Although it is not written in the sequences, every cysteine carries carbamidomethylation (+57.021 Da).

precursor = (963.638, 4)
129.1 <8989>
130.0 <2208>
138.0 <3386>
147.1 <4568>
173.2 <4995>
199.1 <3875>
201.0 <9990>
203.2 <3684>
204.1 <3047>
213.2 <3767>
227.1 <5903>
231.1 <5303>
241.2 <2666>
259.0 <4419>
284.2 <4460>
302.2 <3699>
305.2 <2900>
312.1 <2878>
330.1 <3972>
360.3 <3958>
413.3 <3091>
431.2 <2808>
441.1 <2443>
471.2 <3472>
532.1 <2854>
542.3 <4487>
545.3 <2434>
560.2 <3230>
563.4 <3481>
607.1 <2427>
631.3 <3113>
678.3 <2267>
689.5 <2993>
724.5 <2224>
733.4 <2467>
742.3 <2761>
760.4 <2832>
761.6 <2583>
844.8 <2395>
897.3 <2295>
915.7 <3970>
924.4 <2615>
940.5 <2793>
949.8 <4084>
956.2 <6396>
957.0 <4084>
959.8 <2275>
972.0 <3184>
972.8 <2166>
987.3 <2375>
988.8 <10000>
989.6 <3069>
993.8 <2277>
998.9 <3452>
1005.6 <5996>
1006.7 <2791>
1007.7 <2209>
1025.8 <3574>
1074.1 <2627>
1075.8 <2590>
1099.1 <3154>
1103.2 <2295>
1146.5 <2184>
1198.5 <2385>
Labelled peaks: no assignments
Matches: unknown

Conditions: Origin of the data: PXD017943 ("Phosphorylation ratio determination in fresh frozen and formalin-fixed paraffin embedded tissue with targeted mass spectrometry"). Species of origin: Homo sapiens. Sample details: material: fresh frozen brain tissue; clinical group: normal brain. The instrument used was Orbitrap Fusion Lumos. The fragment scans are low resolution (about ±0.5 m/z).